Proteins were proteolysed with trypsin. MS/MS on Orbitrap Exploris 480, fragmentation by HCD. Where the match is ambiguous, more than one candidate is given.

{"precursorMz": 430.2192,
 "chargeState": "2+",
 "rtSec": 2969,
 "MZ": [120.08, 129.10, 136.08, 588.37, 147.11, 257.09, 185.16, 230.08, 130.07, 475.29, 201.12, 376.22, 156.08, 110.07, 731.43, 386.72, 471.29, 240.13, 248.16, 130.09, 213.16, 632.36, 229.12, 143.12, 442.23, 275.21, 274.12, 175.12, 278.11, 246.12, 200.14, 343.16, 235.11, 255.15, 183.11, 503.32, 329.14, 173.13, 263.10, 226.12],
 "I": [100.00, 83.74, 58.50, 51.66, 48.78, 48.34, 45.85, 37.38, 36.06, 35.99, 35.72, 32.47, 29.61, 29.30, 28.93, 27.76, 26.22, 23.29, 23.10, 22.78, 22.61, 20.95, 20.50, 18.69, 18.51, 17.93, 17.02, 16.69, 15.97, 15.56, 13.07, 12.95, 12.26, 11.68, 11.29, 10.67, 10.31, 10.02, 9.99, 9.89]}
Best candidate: unknown